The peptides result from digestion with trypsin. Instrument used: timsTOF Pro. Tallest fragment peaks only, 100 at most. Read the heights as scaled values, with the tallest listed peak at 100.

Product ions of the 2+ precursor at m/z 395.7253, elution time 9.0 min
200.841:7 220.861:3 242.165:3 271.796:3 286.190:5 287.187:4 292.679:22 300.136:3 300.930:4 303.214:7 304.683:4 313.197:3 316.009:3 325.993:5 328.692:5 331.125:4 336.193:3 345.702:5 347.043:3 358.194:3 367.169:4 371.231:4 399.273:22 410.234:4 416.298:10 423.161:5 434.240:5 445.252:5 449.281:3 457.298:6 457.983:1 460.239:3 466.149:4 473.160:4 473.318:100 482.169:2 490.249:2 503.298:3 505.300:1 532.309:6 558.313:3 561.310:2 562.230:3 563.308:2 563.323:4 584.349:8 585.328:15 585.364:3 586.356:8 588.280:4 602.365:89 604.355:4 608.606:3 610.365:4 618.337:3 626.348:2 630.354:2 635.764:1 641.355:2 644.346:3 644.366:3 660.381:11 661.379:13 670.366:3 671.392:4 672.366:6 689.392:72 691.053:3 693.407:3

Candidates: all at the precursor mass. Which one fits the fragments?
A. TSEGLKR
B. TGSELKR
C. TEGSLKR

A. b and y ions that find a matching peak: 5 for A, 3 for B and 3 for C.

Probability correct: 99%
Peaks accounted for: 303.21 is y2; 416.30 is y3; 473.32 is y4; 602.37 is y5; 689.39 is y6; 286.19 is y2-NH3; 399.27 is y3-NH3; 584.35 is y5-H2O; 292.68 is y5-H2O^2; 672.37 is y6-NH3; 336.19 is y6-H2O^2